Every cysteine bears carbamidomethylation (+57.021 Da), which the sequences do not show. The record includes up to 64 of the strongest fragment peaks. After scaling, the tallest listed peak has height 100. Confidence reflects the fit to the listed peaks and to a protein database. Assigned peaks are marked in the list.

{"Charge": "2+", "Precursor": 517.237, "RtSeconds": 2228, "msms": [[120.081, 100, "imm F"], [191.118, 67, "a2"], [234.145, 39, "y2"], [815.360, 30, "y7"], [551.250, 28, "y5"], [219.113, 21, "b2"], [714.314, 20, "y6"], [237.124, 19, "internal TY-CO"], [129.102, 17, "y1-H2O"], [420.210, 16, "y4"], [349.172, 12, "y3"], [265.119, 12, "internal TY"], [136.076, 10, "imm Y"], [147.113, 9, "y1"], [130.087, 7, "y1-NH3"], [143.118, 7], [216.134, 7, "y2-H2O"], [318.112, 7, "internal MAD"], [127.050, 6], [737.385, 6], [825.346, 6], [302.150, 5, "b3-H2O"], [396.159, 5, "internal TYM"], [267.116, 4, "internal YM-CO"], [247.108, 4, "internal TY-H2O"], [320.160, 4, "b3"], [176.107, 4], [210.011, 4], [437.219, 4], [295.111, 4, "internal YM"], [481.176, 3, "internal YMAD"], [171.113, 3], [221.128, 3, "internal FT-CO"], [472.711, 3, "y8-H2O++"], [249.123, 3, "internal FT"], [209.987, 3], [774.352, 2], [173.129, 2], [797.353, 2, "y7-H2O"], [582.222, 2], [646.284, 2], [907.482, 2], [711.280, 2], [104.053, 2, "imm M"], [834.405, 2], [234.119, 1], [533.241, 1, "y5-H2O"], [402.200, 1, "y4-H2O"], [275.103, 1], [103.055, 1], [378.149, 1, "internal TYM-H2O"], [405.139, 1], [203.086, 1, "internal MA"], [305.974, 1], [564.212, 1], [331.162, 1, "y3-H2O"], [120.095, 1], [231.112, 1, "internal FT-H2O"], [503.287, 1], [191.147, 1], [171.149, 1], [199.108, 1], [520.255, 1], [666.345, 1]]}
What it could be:
* AFTYMADSK	0.99
Mods: none | Molecular formula: C46H68N10O15S | Monoisotopic mass: 1032.4586 Da | Intensity explained: 87% | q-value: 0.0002 | From protein: Phosphate butyryltransferase (Phosphotransbutyrylase) (ptb1, Q189Q9) | Residues: 256-264 | Species: Clostridioides difficile | Observed mass: 1032.459 Da | Residues the ladder does not order: A1-F2

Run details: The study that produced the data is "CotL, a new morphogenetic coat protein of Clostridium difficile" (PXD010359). Sample from Clostridioides difficile 630. Conditions of this sample: strain: 630; material: spores; extract: total spore proteins, urea 8 M. Peptides were produced with trypsin as the protease. These are HCD spectra acquired on Q Exactive HF.